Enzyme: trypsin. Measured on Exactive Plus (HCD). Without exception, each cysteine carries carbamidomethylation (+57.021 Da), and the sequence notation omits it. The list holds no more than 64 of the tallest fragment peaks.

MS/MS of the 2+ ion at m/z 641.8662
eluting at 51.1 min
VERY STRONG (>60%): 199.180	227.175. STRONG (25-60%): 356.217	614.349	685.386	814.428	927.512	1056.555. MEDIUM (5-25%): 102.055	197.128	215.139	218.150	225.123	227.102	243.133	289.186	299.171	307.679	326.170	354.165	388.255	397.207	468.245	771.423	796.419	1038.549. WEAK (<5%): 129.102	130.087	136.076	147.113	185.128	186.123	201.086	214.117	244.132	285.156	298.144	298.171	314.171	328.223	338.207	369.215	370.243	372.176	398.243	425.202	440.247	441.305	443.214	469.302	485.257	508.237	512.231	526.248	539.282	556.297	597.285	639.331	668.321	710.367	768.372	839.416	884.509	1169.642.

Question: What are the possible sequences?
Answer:
1. LLEIEAPEVAAK | 0.99

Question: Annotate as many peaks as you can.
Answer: 147.113 y1 | 218.150 y2 | 289.186 y3 | 388.255 y4 | 614.349 y6 | 307.679 y6²⁺ | 685.386 y7 | 814.428 y8 | 927.512 y9 | 1056.555 y10 | 1169.642 y11 | 227.175 b2 | 356.217 b3 | 469.302 b4 | 129.102 y1-H2O | 130.087 y1-NH3 | 370.243 y4-H2O | 796.419 y8-H2O | 1038.549 y10-H2O | 338.207 b3-H2O | 199.180 a2 | 328.223 a3 | 441.305 a4 | 201.086 internal EA | 215.139 internal LE-CO | 225.123 internal LE-H2O | 227.102 internal PE | 243.133 internal LE | 314.171 internal IEA | 326.170 internal PEV | 354.165 internal EIE-H2O | 372.176 internal EIE | 397.207 internal APEV | 443.214 internal EIEA | 468.245 internal PEVAA | 485.257 internal LEIE | 102.055 imm. E

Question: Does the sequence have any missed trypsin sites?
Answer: Missed cleavages: none.

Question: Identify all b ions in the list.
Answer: b2, b3 and b4.

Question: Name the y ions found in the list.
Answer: y1, y2, y3, y4, y6, y7, y8, y9, y10 and y11.